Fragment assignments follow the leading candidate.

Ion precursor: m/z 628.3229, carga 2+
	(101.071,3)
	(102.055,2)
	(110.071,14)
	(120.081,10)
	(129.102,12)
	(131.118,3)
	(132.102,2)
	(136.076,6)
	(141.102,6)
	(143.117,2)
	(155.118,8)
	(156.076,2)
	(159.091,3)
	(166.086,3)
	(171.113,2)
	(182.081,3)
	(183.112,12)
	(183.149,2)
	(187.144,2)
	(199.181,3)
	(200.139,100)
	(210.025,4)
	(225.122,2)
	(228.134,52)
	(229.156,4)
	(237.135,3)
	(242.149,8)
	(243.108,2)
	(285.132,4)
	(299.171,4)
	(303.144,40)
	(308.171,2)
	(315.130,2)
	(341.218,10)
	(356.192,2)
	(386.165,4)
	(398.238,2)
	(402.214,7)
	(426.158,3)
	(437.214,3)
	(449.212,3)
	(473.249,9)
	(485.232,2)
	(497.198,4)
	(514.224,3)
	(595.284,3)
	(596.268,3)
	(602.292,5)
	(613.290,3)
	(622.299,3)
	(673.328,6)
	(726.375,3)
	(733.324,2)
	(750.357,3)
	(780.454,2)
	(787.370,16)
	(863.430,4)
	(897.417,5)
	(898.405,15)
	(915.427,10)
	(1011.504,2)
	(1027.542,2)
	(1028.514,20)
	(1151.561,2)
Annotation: {"imm Q": 101.07, "imm E": 102.06, "imm H": 110.07, "imm F": 120.08, "int. AV-CO": 143.12, "y1": 166.09, "int. AV": 171.11, "a2": 200.14, "b2": 228.13, "int. VH": 237.14, "int. IQ": 242.15, "int. QN": 243.11, "y2-H2O": 285.13, "y2": 303.14, "int. AVH": 308.17, "int. NAE": 315.13, "b3": 341.22, "int. IQN": 356.19, "int. NAEA": 386.17, "y3": 402.21, "int. EAVH": 437.21, "y8-H2O 2+": 449.21, "y4": 473.25, "y5": 602.29, "y6": 673.33, "y7": 787.37, "y8-H2O": 897.42, "y8-NH3": 898.41, "y8": 915.43, "y9": 1028.51}
Shortlist:
* NIIQNAEAVHF - very high, 99%
Modifications: none | Error: -3.5 ppm | Intensity explained: 74% | Observed mass: 1254.631 Da

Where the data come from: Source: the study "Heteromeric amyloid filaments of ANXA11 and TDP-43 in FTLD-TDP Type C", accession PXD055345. The analysed material came from Homo sapiens. Experimental condition: material: prefrontal cortex, sarkosyl-insoluble filament extract; clinical group: FTLD-TDP type C; extract: sarkosyl-insoluble, chymotrypsin digest; fraction: 2. Enzymatic digestion was performed using chymotrypsin. The measurements used Q Exactive Plus as the mass spectrometer and HCD for fragmentation.